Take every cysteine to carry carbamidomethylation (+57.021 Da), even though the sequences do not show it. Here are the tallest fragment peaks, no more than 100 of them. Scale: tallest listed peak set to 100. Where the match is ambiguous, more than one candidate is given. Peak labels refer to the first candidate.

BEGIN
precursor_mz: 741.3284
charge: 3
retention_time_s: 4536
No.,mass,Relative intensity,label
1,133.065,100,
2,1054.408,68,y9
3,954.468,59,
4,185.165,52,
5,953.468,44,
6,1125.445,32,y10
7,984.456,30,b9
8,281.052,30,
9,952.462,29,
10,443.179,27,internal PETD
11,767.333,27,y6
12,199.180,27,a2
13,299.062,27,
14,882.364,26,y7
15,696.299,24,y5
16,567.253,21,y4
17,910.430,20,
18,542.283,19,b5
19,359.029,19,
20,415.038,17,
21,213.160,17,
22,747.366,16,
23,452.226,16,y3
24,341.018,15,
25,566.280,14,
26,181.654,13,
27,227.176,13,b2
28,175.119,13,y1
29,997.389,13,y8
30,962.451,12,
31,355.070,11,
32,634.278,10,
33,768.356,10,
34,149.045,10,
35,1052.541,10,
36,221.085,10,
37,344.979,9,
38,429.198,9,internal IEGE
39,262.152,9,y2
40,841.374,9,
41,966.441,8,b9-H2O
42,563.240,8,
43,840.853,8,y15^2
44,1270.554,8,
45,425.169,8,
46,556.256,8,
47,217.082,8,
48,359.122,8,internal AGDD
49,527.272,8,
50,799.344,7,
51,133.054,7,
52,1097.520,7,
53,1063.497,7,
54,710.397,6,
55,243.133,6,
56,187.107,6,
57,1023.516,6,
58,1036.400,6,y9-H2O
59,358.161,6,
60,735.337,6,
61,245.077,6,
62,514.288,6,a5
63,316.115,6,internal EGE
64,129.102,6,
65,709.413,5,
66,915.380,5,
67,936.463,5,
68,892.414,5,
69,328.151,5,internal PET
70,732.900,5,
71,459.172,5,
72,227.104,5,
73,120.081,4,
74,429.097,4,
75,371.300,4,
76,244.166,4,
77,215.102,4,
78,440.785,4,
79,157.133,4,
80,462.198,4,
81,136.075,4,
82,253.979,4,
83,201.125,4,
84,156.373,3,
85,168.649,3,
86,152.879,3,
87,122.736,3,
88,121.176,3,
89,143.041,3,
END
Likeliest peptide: IIEGEPETDLAGDDAEDW(kyn)SR
How sure: strong
Modifications: oxidation to kynurenine on W18
Matched intensity: 35%
Backbone bonds with an ion: 13 of 19
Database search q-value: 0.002
Protein: Polyketide synthase Pks13 (pks13, I6X8D2)
Location: 91-110
Taxon: Mycobacterium tuberculosis
Neutral mass: 2220.963 Da

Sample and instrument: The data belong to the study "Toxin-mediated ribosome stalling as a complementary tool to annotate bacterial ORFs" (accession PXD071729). Species of origin: Mycobacterium tuberculosis H37Rv. Digestion protease: trypsin. Instrument | Orbitrap Eclipse.